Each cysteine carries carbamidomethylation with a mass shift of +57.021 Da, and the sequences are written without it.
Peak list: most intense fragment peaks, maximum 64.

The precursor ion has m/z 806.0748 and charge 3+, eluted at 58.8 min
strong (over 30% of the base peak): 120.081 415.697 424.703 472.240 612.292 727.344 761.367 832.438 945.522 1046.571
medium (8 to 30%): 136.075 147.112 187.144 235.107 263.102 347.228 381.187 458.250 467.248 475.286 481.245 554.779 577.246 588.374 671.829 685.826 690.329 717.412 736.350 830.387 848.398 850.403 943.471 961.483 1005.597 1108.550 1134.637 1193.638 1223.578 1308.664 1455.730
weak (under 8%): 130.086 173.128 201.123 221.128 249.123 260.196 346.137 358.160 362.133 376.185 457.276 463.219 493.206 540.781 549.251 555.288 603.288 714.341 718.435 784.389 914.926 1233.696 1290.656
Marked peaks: 120.081 is F immonium; 130.086 is y1-NH3; 147.112 is y1; 173.128 is internal-SI-CO; 201.123 is internal-SI; 221.128 is internal-FT-CO; 235.107 is internal-FD-CO; 249.123 is internal-FT; 260.196 is y2; 263.102 is internal-FD; 347.228 is y3; 358.160 is internal-LDE; 376.185 is internal-IFD; 381.187 is b7^2; 415.697 is b8-H2O^2; 424.703 is b8^2; 457.276 is y4-H2O; 463.219 is internal-SIFD; 472.240 is b9-H2O^2; 475.286 is y4; 481.245 is b9^2; 549.251 is a5; 554.779 is b10^2; 577.246 is b5; 588.374 is y5; 603.288 is b11-H2O^2; 612.292 is b11^2; 685.826 is b12^2; 690.329 is b6; 717.412 is y6; 727.344 is b13-H2O^2; 736.350 is b13^2; 761.367 is b7; 830.387 is b8-H2O; 832.438 is y7; 848.398 is b8; 850.403 is b15^2; 914.926 is b16^2; 943.471 is b9-H2O; 945.522 is y8; 961.483 is b9; 1046.571 is y9; 1108.550 is b10; 1193.638 is y10; 1223.578 is b11; 1290.656 is y11-H2O; 1308.664 is y11; 1455.730 is y12
Assignment: STNHHLASIFDFTLDEIQSLK (very high)
Bond coverage: 16 of 20; Observed mass: 2415.203 Da; Order not fixed by the main ion series: S1-H5

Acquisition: The sample was sourced from Homo sapiens. The technique used to fragment the peptides was HCD.